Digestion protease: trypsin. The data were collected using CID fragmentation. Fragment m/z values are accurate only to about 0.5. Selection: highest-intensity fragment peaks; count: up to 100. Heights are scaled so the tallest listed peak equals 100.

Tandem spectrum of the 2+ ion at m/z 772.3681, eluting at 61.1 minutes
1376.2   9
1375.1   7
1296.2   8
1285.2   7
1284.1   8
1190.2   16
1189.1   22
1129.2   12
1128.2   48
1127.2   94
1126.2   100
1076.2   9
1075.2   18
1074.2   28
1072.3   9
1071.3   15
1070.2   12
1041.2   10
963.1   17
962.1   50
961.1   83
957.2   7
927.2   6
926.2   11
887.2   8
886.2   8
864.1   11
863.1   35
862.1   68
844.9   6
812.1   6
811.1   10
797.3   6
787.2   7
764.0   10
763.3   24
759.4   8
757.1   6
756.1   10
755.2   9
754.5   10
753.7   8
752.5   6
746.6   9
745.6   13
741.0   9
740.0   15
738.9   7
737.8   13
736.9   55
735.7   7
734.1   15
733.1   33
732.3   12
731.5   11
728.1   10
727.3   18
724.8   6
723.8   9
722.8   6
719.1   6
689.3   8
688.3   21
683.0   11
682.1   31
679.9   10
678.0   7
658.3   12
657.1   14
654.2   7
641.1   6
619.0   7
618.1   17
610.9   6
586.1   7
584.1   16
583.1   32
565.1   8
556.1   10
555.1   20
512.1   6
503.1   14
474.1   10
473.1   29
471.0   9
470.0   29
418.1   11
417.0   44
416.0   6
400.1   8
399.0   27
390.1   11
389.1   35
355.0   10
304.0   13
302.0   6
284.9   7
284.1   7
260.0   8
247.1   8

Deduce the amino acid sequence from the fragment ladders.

From precursor m/z 772.3681 and charge 2+, the neutral mass comes to 1542.722 Da.

y ions in order from the C-terminus, measured from water plus a proton (19.018):
y2 260.0: +241.0 = a gap, perhaps K/Q + L/I
y3 389.1: +129.1 = E
y4 503.1: +114.0 = N
y5 618.1: +115.0 = D
y6 733.1: +115.0 = D
y7 862.1: +129.0 = E
y8 961.1: +99.0 = V
y9 1074.2: +113.1 = L/I
What is left from the last y ion to MH+: 469.5 = a gap (residues unknown)

b-ion series, N-terminus onward, starting at 1.007 (a proton):
b 355.0: +354.0 = a gap (residues unknown)
b 470.0: +115.0 = D
b 583.1: +113.1 = L/I
b 682.1: +99.0 = V
b 811.1: +129.0 = E
b 926.2: +115.1 = D
b 1041.2: +115.0 = D

That gives [gap 354.0]DLVEDDNE[gap 241.0]; these steps do not settle the rest. L is written for L/I.

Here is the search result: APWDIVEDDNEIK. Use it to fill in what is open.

APW weighs 354.169, for the gap of 354.0.
IK weighs 241.179, for the gap of 241.0.
Peptide mass: 1542.720 Da (calculated).

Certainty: firm
Assignments:
260.0	y2
355.0	b3
389.1	y3
390.1	y3 iso1
470.0	b4
471.0	b4 iso1
503.1	y4
555.1	a5
565.1	b5-H2O
583.1	b5
584.1	b5 iso1
586.1	y10-H2O(2+)
618.1	y5
619.0	y5 iso1
682.1	b6
683.0	b6 iso1
688.3	y11(2+)
733.1	y6
734.1	y6 iso1
736.9	y12(2+)
763.3	parent-H2O(2+)
811.1	b7
812.1	b7 iso1
862.1	y7
863.1	y7 iso1
926.2	b8
927.2	b8 iso1
961.1	y8
962.1	y8 iso1
1041.2	b9
1074.2	y9
1075.2	y9 iso1